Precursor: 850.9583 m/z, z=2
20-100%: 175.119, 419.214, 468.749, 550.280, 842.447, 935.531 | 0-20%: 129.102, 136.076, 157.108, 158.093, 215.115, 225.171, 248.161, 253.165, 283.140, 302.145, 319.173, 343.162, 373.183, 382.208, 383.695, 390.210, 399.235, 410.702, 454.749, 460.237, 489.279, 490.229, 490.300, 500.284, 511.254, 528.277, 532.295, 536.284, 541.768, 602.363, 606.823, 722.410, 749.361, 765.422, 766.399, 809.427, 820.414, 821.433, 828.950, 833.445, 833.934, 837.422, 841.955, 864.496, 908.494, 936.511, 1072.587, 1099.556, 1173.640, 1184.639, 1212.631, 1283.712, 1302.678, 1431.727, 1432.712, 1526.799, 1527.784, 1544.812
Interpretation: RLEETHAVYLVASGR, probability 0.99
PTMs: none; Chemical formula: C74H121N23O23; Calculated mass: 1699.9006 Da; Mass error: +0.9 ppm; Share of listed intensity explained: 75%; Cleavages seen: 13 of 14; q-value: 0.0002; Observed mass: 1699.902 Da
Peak assignments: 175.12 y1, 319.17 y3, 390.21 y4, 489.28 y5, 602.36 y6, 765.42 y7, 864.50 y8, 935.53 y9, 1072.59 y10, 1173.64 y11, 1302.68 y12, 1431.73 y13, 1544.81 y14, 399.24 b3, 528.28 b4, 837.42 b7, 419.21 b7^2, 468.75 b8^2, 1099.56 b9, 550.28 b9^2, 1212.63 b10, 606.82 b10^2, 1526.80 b14, 157.11 y1-18, 158.09 y1-17, 215.12 y2-17, 302.15 y3-17, 373.18 y4-17, 1527.78 y14-17, 253.17 b2-17, 382.21 b3-17, 511.25 b4-17, 749.36 b6-17, 410.70 b7-17^2, 460.24 b8-17^2, 541.77 b9-17^2, 500.28 a4, 809.43 a7, 1184.64 a10, 841.96 precursor-18^2, 842.45 precursor-17^2, 136.08 immonium Y

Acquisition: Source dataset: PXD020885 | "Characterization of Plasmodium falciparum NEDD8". The sample was taken from Saccharomyces cerevisiae. Recorded for this sample: strain: BY4741; material: anti-HA immunoprecipitate of cell lysate; genotype: rub1 deletion expressing HA-tagged P. falciparum NEDD8; treatment: anti-HA immunoprecipitation; medium: YPD; extract: in-gel tryptic digest. Protease used: trypsin. MS2 spectra: HCD, acquired on Q Exactive HF.